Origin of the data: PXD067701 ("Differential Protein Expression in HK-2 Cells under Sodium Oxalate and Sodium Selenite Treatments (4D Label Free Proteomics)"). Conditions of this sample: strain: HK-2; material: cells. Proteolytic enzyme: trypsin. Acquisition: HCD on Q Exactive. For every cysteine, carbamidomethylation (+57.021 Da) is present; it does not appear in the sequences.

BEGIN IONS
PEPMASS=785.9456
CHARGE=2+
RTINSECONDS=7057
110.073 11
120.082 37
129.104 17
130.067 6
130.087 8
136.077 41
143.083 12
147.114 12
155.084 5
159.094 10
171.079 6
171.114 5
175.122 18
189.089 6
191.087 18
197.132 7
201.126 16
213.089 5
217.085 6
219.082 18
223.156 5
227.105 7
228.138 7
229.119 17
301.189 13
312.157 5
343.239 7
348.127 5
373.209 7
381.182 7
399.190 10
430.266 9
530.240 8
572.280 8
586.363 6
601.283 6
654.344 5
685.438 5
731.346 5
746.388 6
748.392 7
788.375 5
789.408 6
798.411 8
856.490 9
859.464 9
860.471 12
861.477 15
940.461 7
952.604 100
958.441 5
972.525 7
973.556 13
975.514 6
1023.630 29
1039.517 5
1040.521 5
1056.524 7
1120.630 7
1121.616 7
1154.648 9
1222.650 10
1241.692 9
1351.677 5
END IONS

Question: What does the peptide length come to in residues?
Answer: Length: 15 residues.

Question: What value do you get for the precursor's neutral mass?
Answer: The neutral mass is 1569.877 Da, from (m/z − 1.00728) × 2.

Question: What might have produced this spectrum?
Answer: DLTSMAPGLVIQAVR
Confidence: 99%

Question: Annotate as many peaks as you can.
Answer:
m/z 952.604: y9
m/z 1023.630: y10
m/z 175.122: y1
m/z 229.119: b2
m/z 201.126: a2
m/z 399.190: b4-H2O
m/z 1241.692: y12
m/z 586.363: y5
m/z 312.157: b3-H2O
m/z 685.438: y6

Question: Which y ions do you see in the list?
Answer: y1, y5, y6, y9, y10 and y12.